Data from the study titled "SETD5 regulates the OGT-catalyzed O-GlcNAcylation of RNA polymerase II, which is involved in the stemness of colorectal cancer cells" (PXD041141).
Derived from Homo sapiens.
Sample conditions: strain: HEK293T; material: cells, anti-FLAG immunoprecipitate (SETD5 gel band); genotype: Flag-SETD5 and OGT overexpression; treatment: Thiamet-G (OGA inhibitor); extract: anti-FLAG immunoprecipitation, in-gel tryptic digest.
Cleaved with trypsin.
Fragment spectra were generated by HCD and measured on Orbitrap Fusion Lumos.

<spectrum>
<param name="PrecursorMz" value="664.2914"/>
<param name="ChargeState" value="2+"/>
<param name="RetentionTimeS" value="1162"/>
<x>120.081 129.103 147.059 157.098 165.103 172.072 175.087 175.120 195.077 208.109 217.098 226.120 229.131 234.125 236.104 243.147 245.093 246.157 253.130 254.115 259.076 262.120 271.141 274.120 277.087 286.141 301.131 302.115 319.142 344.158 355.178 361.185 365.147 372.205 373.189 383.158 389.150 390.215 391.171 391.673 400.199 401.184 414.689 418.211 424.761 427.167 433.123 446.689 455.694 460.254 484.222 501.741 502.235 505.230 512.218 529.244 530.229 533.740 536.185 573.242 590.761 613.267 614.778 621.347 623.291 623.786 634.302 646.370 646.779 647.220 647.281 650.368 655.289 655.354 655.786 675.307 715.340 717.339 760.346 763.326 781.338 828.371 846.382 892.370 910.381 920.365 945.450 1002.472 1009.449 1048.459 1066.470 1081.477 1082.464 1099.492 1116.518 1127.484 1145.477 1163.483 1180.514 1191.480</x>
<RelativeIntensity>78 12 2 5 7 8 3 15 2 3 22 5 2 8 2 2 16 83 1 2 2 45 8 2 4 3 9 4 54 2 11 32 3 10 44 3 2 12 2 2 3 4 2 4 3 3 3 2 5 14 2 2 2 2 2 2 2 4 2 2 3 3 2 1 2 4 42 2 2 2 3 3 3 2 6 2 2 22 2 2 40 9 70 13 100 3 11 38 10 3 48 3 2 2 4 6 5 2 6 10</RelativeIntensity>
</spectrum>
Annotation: 120.081 -> immonium F, 129.103 -> int(GV-CO), 157.098 -> int(GV), 172.072 -> int(NG), 175.120 -> y1, 229.131 -> y2-NH3, 234.125 -> a2, 245.093 -> b2-NH3, 246.157 -> y2, 259.076 -> int(EM[Oxidation]-H2O), 262.120 -> b2, 271.141 -> int(NGV), 277.087 -> int(EM[Oxidation]), 286.141 -> int(GVE), 301.131 -> b3-H2O, 302.115 -> b3-NH3, 319.142 -> b3, 344.158 -> y3-NH3, 361.185 -> y3, 389.150 -> int(C[Propionamide]VD), 390.215 -> a4, 391.171 -> y6^2, 400.199 -> b4-H2O, 401.184 -> b4-NH3, 418.211 -> b4, 446.689 -> y7-H2O^2, 455.694 -> y7^2, 460.254 -> y4, 501.741 -> y9-CH4SO^2, 505.230 -> y8^2, 529.244 -> b5-H2O, 530.229 -> b5-NH3, 533.740 -> y9^2, 536.185 -> int(M[Oxidation]C[Propionamide]VD), 590.761 -> y10^2, 634.302 -> y5, 655.289 -> prec-H2O^2, 655.786 -> prec-NH3^2, 717.339 -> y6-CH4SO, 763.326 -> y6-H2O, 781.338 -> y6, 846.382 -> y7-CH4SO, 892.370 -> y7-H2O, 910.381 -> y7, 945.450 -> y8-CH4SO, 1002.472 -> y9-CH4SO, 1009.449 -> y8, 1048.459 -> y9-H2O, 1066.470 -> y9, 1116.518 -> y10-CH4SO, 1163.483 -> y10-NH3, 1180.514 -> y10
Proposed peptide: FNGVEM[Oxidation]C[Propionamide]VDAR - high, 90%
Monoisotopic mass: 1326.5697 Da | Share of listed intensity explained: 80% | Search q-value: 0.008 | Protein: Histone-lysine N-methyltransferase SETD5 (SETD5, Q9C0A6) | Location: 331-341 | Organism: Homo sapiens | Order taken from the database: none